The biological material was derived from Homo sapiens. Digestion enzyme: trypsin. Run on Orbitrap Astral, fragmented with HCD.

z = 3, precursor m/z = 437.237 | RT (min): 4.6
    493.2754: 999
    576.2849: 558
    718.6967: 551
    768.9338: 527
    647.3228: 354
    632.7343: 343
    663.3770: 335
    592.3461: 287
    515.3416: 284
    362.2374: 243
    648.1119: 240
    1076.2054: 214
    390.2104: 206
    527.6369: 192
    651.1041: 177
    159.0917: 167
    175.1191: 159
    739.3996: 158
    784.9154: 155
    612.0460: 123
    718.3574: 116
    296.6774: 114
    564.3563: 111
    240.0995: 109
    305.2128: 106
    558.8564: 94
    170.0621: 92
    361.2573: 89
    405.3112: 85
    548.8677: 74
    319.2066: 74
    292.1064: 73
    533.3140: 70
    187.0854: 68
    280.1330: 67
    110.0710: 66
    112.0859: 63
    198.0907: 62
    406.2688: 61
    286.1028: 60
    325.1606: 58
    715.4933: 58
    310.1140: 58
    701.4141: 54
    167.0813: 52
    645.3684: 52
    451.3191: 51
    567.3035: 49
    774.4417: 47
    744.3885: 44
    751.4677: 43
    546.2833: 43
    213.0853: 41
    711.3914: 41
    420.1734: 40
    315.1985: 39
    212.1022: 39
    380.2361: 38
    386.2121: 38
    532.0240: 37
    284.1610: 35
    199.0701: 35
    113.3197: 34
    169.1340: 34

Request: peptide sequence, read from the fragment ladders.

Precursor (3+) at m/z 437.237: neutral mass 1308.689 Da.

y ions read from the C-terminal end; the starting point is water plus a proton (19.018):
y1 175.1191: +156.1013 = R
y3 390.2104: +215.0913 = perhaps N + T, or Q + S (order unknown)
y4 576.2849: +186.0745 = W
y5 647.3228: +71.0379 = A
y6 718.3574: +71.0346 = A
Subtracting the last y ion from MH+: 591.34 = perhaps M + R, or T + W, after taking off the terminal +304.21 (order unknown)

The b-ion series, read from the N-terminus, with a start of 1.007 (one proton):
b1 362.2374: +361.2301 = G with the terminal +304.21
b2 493.2754: +131.0380 = M
b3 592.3461: +99.0707 = V
b4 663.3770: +71.0309 = A

Combined: [+304.2071]-GMVAAW{215.0913}R. These steps give only the mass of each gap.

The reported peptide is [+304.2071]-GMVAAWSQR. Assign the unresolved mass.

SQ weighs 215.091, for the gap of 215.0913.
Calculated mass 1308.693 Da; observed 1308.689 Da.

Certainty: 99%
Peak labels:
imm. R-NH3 112.0859
imm. W 159.0917
y1+ 175.1191
y4-NH3++ 280.1330
tag ion 305.2128
b1+ 362.2374
y3+ 390.2104
b2+ 493.2754
a3+ 564.3563
y4+ 576.2849
b3+ 592.3461
b4-H2O+ 645.3684
y5+ 647.3228
b4+ 663.3770
y6+ 718.3574